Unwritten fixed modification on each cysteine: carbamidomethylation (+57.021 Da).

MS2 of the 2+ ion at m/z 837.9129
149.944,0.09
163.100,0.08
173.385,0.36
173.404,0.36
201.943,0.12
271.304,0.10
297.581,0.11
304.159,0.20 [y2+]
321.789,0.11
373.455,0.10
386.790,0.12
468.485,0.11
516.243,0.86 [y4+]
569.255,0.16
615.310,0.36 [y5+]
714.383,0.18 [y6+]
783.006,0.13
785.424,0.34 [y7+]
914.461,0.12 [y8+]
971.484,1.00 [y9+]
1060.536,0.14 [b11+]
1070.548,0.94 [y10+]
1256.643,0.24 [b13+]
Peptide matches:
#1 STTESVVGEAVVPDER, probability 99%
Mass error: +0.3 ppm; Share of listed intensity explained: 69%; Bond coverage: 9 of 15; Residues the ladder does not order: S1-V6, E15-R16

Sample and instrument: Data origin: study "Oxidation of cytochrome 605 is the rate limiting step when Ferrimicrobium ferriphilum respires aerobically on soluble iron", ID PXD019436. Sample: Ferrimicrobium acidiphilum DSM 19497. Sample details: run type: fraction series; strain: DSM 19497; material: cells; fraction: basic reverse phase fraction 02. Digestion was done with trypsin. Mass spectrometer: Orbitrap Fusion. Fragmentation method: HCD.